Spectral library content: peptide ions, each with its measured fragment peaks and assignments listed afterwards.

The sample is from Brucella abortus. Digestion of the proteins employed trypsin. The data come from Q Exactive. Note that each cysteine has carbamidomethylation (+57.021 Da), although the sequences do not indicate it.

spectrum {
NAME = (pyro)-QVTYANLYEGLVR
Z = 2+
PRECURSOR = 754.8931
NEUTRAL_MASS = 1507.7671
* 136.076  999 <immonium Y>
* 169.098  24
* 175.119  215 <y1>
* 183.113  32 <a2>
* 186.087  23 <internal-AN>
* 192.103  80
* 199.109  76
* 207.113  31 <internal-YA-CO>
* 211.107  19 <b2>
* 227.103  121
* 228.134  18 <internal-NL>
* 231.098  28
* 235.107  21 <internal-YA>
* 237.124  251 <internal-TY-CO>
* 257.162  18 <y2-NH3>
* 264.142  24
* 265.119  72 <internal-TY>
* 274.188  72 <y2>
* 288.094  21
* 289.162  17
* 294.145  65 <b3-H2O>
* 312.156  217 <b3>
* 349.150  70 <internal-YAN>
* 355.162  172
* 429.215  95
* 444.293  267 <y4>
* 447.224  126 <a4>
* 457.209  213 <b4-H2O>
* 475.219  192 <b4>
* 546.255  137 <b5>
* 549.318  36
* 573.337  227 <y5>
* 614.328  27
* 615.301  19
* 620.351  29
* 623.333  60
* 660.298  28 <b6>
* 707.384  150
* 725.395  82
* 725.896  239
* 736.394  623 <y6>
* 737.408  180
* 746.379  20 <precursor-NH3^2>
* 773.390  154 <b7>
* 778.424  364
* 786.398  87
* 849.485  285 <y7>
* 891.510  167
* 910.472  26
* 911.497  22
* 946.501  107 <y8-NH3>
* 963.527  600 <y8>
* 1002.534  28
* 1017.546  121 <y9-NH3>
* 1019.569  201
* 1034.566  518 <y9>
* 1045.521  24
* 1148.607  87
* 1197.602  28
* 1245.658  170
}
Certainty: very high

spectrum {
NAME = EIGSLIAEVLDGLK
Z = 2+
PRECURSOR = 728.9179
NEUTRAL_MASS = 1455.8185
* 129.067  39
* 130.086  34 <y1-NH3>
* 147.113  41 <y1>
* 155.119  21
* 170.118  38
* 197.129  249
* 199.181  25
* 201.110  52
* 215.140  723 <a2>
* 225.124  195 <b2-H2O>
* 240.135  109 <internal-IGS-H2O>
* 243.135  131 <b2>
* 254.151  20
* 258.145  74 <internal-IGS>
* 260.199  22 <y2>
* 282.146  83 <b3-H2O>
* 286.140  31 <internal-LDG>
* 300.156  77 <b3>
* 314.170  31 <internal-IAE>
* 317.218  269 <y3>
* 341.183  75
* 343.236  21
* 351.167  369
* 369.177  332 <b4-H2O>
* 371.230  41 <internal-IGSL>
* 387.188  107 <b4>
* 432.245  156 <y4>
* 436.255  84
* 454.265  93
* 464.247  151
* 472.277  40 <a5>
* 482.262  190 <b5-H2O>
* 500.272  22 <b5>
* 545.330  180 <y5>
* 553.298  23
* 571.309  26
* 585.285  31
* 644.398  133 <y6>
* 670.378  30
* 698.383  32
* 755.434  23 <y7-H2O>
* 773.441  273 <y7>
* 811.449  23
* 844.478  999 <y8>
* 957.563  733 <y9>
* 1070.645  223 <y10>
* 1157.670  88 <y11>
* 1196.680  28 <y12-H2O>
* 1214.405  25
* 1214.701  501 <y12>
}
Certainty: very high

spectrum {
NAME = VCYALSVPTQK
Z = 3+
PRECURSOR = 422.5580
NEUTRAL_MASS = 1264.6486
* 129.103  215 <y1-H2O>
* 130.078  110
* 133.043  35 <immonium C(cam)>
* 136.076  798 <immonium Y>
* 142.123  47
* 143.119  46
* 147.114  158 <y1>
* 157.134  56
* 159.101  297
* 170.060  42
* 171.114  63 <internal-PT-CO>
* 175.120  157
* 181.098  56 <internal-PT-H2O>
* 187.145  126
* 195.419  33
* 199.109  44 <internal-PT>
* 207.113  55
* 230.115  51 <internal-TQ>
* 232.114  36 <a2>
* 235.139  287
* 237.140  373 <y4^2>
* 240.135  47
* 243.077  334
* 257.163  173 <y2-H2O>
* 258.143  259 <y2-NH3>
* 260.105  426 <b2>
* 275.172  185 <y2>
* 296.109  146 <internal-CY-CO>
* 309.157  171 <internal-PTQ-H2O>
* 324.103  153 <internal-CY>
* 327.166  48 <internal-PTQ>
* 329.130  66
* 332.163  46
* 368.193  61
* 376.220  356 <y3>
* 386.203  238
* 395.148  502
* 396.144  50
* 401.181  36
* 416.289  48
* 437.254  39
* 455.265  244 <y4-H2O>
* 464.160  37
* 473.273  999 <y4>
* 483.253  47
* 492.195  67
* 494.209  158 <b4>
* 508.226  47 <internal-CYAL>
* 531.315  36
* 547.222  37
* 548.302  39
* 549.309  41
* 563.233  161
* 572.344  44 <y5>
* 581.286  501
* 630.384  152
* 731.429  128
* 823.491  53
}
Certainty: very high